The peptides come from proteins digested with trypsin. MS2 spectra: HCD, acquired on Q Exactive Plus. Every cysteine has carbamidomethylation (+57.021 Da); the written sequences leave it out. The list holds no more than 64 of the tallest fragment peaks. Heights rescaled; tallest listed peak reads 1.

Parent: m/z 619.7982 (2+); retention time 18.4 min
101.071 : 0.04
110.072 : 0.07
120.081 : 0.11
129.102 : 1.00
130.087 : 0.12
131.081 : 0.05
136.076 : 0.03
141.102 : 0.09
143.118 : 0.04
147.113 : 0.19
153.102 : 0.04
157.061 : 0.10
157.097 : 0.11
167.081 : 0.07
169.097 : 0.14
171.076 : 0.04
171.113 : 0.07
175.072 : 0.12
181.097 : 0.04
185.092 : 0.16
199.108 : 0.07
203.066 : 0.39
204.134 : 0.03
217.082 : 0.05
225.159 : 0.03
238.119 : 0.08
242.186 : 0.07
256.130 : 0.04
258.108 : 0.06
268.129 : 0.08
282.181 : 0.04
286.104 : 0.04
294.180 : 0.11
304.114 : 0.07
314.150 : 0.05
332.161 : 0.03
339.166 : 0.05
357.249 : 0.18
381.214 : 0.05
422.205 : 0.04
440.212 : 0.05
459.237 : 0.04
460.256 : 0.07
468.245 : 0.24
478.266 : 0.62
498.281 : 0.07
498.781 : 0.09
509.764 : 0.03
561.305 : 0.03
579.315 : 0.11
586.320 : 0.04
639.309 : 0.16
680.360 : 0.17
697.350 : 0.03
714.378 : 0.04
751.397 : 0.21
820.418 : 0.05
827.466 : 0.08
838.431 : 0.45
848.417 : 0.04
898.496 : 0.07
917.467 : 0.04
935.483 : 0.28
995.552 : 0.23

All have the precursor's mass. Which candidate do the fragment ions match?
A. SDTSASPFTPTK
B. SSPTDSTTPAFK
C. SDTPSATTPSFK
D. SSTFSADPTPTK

Option: C; peptide: SDTPSATTPSFK. Tally of matched b and y ions: 5 for A, 4 for B, 12 for C and 2 for D.

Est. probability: 0.99
Annotation: {"y1-H2O+": 129.102, "y4+": 478.266, "y8+": 838.431, "b2+": 203.066, "y9+": 935.483, "y9++": 468.245, "y7+": 751.397, "y1+": 147.113, "y6+": 680.360, "internal-PS": 185.092, "a2+": 175.072, "y1-NH3+": 130.087, "y5+": 579.315, "internal-PS-CO": 157.097, "y2+": 294.180, "imm. F": 120.081, "internal-PSA-H2O": 238.119, "b3+": 304.114, "y4-H2O+": 460.256, "internal-PS-H2O": 167.081, "internal-TP": 199.108, "internal-TP-CO": 171.113, "y8-H2O+": 820.418, "internal-DT": 217.082, "y3+": 381.214, "internal-PSF-H2O": 314.150, "internal-PSA": 256.130, "internal-TP-H2O": 181.097, "y9-H2O+": 917.467, "b3-H2O+": 286.104, "y9-H2O++": 459.237, "y10-H2O++": 509.764, "internal-PSF": 332.161, "y5-H2O+": 561.305}
Apparently also in the isolation window: LKPALQNDPLK/2 at m/z 618.87, with b2+ 242.186, y3+ 357.249, y5+ 586.320, y6+ 714.378, y7+ 827.466, y8+ 898.496, y9+ 995.552